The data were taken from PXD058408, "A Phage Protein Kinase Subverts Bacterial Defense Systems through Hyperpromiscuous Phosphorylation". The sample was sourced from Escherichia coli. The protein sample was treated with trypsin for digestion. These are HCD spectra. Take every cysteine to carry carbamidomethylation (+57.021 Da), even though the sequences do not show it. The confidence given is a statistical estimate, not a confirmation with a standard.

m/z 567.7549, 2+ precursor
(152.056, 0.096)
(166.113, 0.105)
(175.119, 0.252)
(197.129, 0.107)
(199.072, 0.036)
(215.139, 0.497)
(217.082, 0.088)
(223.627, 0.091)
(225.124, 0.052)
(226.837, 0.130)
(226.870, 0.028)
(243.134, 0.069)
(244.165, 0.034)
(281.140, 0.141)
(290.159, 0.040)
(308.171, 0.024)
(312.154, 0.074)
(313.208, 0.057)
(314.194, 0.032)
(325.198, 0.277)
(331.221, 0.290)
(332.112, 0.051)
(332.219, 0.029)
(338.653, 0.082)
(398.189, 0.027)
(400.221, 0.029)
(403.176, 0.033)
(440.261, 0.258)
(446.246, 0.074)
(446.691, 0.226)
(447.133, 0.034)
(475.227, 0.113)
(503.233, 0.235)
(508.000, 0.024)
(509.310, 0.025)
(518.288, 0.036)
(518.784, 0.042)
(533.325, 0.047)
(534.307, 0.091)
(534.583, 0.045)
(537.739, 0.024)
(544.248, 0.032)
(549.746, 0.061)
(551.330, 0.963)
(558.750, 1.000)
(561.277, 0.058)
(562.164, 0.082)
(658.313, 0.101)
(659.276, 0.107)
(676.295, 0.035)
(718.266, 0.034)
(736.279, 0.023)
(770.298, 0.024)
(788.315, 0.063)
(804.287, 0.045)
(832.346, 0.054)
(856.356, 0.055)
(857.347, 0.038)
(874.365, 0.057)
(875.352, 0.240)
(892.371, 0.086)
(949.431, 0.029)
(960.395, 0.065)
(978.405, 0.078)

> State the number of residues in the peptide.
It contains 9 residues.

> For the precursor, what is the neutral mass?
Neutral mass: 1133.495 Da; formula: (m/z − 1.00728) × 2.

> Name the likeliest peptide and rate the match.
{"EISEDDDRR": "very strong"}

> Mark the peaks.
558.750 [prec-H2O++], 215.139 [a2], 331.221 [y2], 175.119 [y1], 875.352 [y7-NH3], 503.233 [y8++], 446.691 [y7++], 281.140 [y4++], 659.276 [y5-NH3], 217.082 [int(SE)], 892.371 [y7], 338.653 [y5++], 446.246 [y3], 312.154 [b3-H2O], 243.134 [b2], 960.395 [b8], 788.315 [y6-NH3], 561.277 [y4], 874.365 [y7-H2O], 313.208 [y2-H2O], 225.124 [b2-H2O], 804.287 [b7], 199.072 [int(SE-H2O)], 676.295 [y5], 447.133 [int(SEDD)], 403.176 [y6++], 314.194 [y2-NH3], 544.248 [y4-NH3]

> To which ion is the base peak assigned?
The ion prec-H2O++ gives the peak at m/z 558.750; it corresponds to the whole peptide after loss of water.

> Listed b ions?
b2, b7 and b8.

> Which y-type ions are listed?
y1, y2, y3, y4, y5, y6, y7 and y8.

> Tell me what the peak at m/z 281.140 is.
m/z 281.140 is identified as y4++, representing the last 4 residues (DDRR), charge 2+.